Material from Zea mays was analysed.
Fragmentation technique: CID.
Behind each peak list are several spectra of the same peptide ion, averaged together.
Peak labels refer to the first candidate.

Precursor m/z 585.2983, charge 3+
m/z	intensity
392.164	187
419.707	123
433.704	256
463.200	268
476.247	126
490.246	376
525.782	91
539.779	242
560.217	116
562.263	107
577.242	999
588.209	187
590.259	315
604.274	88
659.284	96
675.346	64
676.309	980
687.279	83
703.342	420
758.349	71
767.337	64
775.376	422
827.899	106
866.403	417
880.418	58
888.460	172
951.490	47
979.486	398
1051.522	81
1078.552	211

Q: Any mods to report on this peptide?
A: Affirmative: carbamidomethylation on C14.

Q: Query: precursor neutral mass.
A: Result 1752.873 Da; calc: (m/z − 1.00728) × 3.

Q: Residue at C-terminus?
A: Arginine (R).

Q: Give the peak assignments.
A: y3 +GC(cam)R at 392.164 | y4 +A at 463.200 | y5 +N at 577.242 | y6 +V at 676.309 | y7 +V at 775.376 | y8 +L at 888.460 | y9 +Y at 1051.522 | y14++ at 827.899 | b5 at 590.259 | b6 +I at 703.342 | b7 +Y at 866.403 | b7++ at 433.704 | b8 +L at 979.486 | b8++ at 490.246 | b9 +V at 1078.552 | b9++ at 539.779 | y5-NH3 at 560.217 | y6-NH3 at 659.284 | y7-NH3 at 758.349 | a5 at 562.263 | a6 at 675.346 | a8 at 951.490

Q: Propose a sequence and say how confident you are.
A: VTDHHIYLVVNAGC(cam)R (0.99)

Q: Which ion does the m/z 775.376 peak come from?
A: At m/z 775.376 the ion is y7, which denotes the last 7 residues (VVNAGCR), charge 1+.

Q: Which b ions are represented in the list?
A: b5, b6, b7, b8 and b9.

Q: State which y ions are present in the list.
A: y3, y4, y5, y6, y7, y8, y9 and y14.

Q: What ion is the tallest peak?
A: The signal at m/z 577.242 corresponds to y5, namely the last 5 residues (NAGCR), charge 1+.